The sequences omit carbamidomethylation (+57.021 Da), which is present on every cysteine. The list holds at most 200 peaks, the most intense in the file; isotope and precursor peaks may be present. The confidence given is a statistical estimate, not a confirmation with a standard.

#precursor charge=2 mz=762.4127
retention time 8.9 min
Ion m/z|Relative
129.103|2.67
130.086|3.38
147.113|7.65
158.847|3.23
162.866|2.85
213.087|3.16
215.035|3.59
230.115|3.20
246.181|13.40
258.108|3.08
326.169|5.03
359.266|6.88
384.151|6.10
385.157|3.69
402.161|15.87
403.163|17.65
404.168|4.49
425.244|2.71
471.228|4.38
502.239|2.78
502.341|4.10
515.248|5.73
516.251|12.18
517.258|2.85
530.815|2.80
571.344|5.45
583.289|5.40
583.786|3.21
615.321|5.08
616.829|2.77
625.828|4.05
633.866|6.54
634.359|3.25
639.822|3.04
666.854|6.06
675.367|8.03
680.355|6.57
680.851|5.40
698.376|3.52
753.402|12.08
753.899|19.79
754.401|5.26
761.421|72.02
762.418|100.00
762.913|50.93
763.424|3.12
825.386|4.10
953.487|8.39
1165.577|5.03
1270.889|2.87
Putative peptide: QEARPNEKPDLVK, 0.99
Modified residues: none
Elemental formula: C65H110N20O22
Calculated mass: 1522.8104 Da
Precursor error: +0.3 ppm
Intensity explained: 59%
Backbone bonds with an ion: 7 of 12
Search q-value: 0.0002
From protein: 40S ribosomal protein S15 (ASPBRDRAFT_55120, A0A1L9UJL8)
Residues: 73-85
Taxon: Aspergillus brasiliensis
Measured neutral mass: 1522.811 Da
Order not fixed by the main ion series: A3-E7, P9-D10
Interpreted peaks: y1 +K (147.113), y2 +V (246.181), y3 +L (359.266), y5 +PD (571.344), y11^2 (633.866), y12^2 +E (698.376), b2 +QE (258.108), b7 (825.386), b8 +K (953.487), b10 +PD (1165.577), b10^2 (583.289), b11^2 +L (639.822), y1-H2O (129.103), y1-NH3 (130.086), b12-H2O^2 (680.355), a2 (230.115), parent-H2O^2 (753.402), parent-NH3^2 (753.899), parent^2 (762.418), PD internal (213.087), PDL internal (326.169), b10^2 13C (583.786), b12-H2O^2 13C (680.851), parent-NH3^2 13C (754.401), parent^2 13C (762.913)

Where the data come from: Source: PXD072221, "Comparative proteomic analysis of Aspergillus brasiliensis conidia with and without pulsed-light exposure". The specimen is from Aspergillus brasiliensis CBS 101740. Sample conditions: strain: CBS 101740; material: conidia; treatment: pulsed light; dose: 1.24 J/cm2. The digestion used trypsin. For these measurements the instrument was Q Exactive HF.